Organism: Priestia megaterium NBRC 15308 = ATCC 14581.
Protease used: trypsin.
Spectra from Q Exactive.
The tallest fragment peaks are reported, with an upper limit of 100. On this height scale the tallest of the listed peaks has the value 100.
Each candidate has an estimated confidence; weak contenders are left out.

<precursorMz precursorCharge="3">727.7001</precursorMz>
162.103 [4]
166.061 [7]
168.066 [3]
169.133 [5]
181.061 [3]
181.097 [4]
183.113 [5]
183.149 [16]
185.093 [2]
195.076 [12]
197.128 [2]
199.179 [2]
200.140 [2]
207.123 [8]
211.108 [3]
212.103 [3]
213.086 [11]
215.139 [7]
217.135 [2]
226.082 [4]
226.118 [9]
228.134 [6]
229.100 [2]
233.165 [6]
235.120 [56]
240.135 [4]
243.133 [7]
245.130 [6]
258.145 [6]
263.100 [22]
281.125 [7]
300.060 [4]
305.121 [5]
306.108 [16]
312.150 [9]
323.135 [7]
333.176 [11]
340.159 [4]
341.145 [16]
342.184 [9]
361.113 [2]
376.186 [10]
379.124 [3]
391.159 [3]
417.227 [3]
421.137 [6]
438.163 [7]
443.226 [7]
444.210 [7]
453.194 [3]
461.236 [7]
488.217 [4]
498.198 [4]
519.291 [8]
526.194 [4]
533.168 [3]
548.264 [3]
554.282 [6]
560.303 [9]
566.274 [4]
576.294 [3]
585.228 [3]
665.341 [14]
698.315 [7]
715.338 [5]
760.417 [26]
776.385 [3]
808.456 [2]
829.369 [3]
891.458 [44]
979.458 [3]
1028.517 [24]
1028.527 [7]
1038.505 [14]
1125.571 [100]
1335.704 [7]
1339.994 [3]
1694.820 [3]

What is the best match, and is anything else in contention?
NPQDFIMPIPHMSLVQGEK
How sure: 99%

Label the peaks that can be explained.
333.176 y3 +GEK; 461.236 y4 +Q; 560.303 y5 +V; 760.417 y7 +SL; 891.458 y8 +M; 1028.517 y9 +H; 1125.571 y10 +P; 1335.704 y12 +PI; 212.103 b2 +NP; 340.159 b3 +Q; 715.338 b6 +DFI; 258.145 y2-H2O; 443.226 y4-H2O; 444.210 y4-NH3; 554.282 y10-H2O++; 195.076 b2-NH3; 323.135 b3-NH3; 438.163 b4-NH3; 585.228 b5-NH3; 698.315 b6-NH3; 1038.505 b9-H2O; 200.140 int VQ-CO; 207.123 int PH-CO; 217.135 int IM-CO; 226.118 int PQ; 228.134 int VQ; 229.100 int MP; 235.120 int PH; 245.130 int IM; 263.100 int DF; 341.145 int PQD; 342.184 int IMP; 376.186 int DFI; 391.159 int QDF; 566.274 int PHMSL; 576.294 int PIPHM; 665.341 int PHMSLV

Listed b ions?
b2, b3 and b6.

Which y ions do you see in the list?
y3, y4, y5, y7, y8, y9, y10 and y12.

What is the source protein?
Probable malate:quinone oxidoreductase (mqo, A0A0B6AR17), residues 106 to 124.